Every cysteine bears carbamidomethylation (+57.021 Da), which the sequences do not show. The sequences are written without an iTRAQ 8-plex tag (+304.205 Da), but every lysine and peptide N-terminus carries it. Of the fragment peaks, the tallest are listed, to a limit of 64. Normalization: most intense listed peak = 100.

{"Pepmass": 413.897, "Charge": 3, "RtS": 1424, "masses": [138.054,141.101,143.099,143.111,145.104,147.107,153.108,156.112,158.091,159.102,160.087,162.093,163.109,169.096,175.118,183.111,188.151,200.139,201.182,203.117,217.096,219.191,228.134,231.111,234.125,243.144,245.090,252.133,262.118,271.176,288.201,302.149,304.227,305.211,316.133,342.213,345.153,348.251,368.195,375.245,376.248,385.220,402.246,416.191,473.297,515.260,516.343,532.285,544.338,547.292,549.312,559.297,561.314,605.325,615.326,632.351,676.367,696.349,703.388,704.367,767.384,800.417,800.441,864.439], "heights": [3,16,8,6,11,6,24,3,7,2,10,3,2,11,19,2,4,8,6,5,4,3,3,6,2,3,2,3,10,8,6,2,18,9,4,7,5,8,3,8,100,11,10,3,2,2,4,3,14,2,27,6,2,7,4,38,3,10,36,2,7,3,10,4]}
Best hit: APAM(ox)FNIR
Probability correct: 99%
Formula: C48[13C]7H90N15[15N]O14S
Calculated monoisotopic mass: 1238.6748 Da
Share of listed intensity explained: 67%
Bonds covered: 7 of 7
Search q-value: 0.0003
Order not shown by the fragments: none
Labelled peaks: {"376.25": "b1", "632.35": "y5-64", "703.39": "y6-64", "549.31": "y4", "175.12": "y1", "141.10": "PA-28 internal", "544.34": "b3", "385.22": "y3-17", "169.10": "PA internal", "800.44": "y7-64", "262.12": "FN internal", "402.25": "y3", "696.35": "y5", "305.21": "intact tag", "348.25": "a1", "271.18": "y2-17", "200.14": "NI-28 internal", "767.38": "y6", "158.09": "y1-17", "288.20": "y2", "316.13": "PAM(ox) internal", "864.44": "y7", "516.34": "a3", "228.13": "NI internal", "532.29": "y4-17", "234.13": "FN-28 internal", "473.30": "b2"}

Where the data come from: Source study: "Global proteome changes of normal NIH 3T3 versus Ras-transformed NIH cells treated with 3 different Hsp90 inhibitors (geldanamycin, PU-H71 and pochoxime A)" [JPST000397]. Sample from Mus musculus. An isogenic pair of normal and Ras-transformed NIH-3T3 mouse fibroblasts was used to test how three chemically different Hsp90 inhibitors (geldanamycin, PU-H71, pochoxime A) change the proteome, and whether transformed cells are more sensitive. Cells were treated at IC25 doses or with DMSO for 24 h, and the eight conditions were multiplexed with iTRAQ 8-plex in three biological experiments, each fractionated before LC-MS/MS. Recorded for this sample: material: cultured fibroblast cells; time: 24 h treatment; medium: DMEM with 10% fetal bovine serum; mixed in run: normal NIH-3T3 and Ras-transformed NIH-3T3 cells treated with vehicle (DMSO), geldanamycin, PU-H71 or pochoxime A. The proteins were cleaved with trypsin. Instrument: TripleTOF 5600.